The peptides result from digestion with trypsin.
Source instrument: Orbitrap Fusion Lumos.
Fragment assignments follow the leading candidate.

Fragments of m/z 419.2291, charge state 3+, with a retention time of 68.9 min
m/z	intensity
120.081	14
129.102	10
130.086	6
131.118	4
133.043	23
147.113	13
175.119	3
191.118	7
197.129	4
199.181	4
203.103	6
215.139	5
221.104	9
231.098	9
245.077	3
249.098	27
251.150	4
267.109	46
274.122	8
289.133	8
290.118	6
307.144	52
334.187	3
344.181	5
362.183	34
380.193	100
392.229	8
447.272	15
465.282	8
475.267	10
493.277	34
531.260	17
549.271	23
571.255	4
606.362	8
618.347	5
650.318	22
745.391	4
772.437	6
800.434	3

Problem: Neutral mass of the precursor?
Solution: The value is 1254.665 Da, the product of (m/z − 1.00728) and 3.

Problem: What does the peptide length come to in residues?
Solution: Residue count: 10.

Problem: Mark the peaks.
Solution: 380.193 [b(3)], 307.144 [y(2)], 267.109 [b(2)], 493.277 [b(4)], 362.183 [b(3)-H2O], 249.098 [b(2)-H2O], 133.043 [C(cam) immonium], 549.271 [y(4)], 650.318 [y(5)], 531.260 [y(4)-H2O], 147.113 [y(1)], 129.102 [y(1)-H2O], 475.267 [b(8)++], 231.098 [internal TE], 274.122 [internal LC[Carbamidomethyl]], 465.282 [a(4)], 606.362 [b(5)], 289.133 [y(2)-H2O], 290.118 [y(2)-NH3], 203.103 [internal TE-CO], 130.086 [y(1)-NH3], 215.139 [internal LT], 344.181 [internal LTE], 197.129 [internal LT-H2O], 745.391 [y(6)-H2O], 251.150 [internal HL]

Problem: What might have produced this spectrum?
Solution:
1) EHLILTELC[Carbamidomethyl]K: 0.99

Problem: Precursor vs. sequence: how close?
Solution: The error is +1.0 ppm relative to the theoretical m/z of 419.2287.

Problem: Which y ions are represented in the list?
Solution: y1, y2, y4 and y5.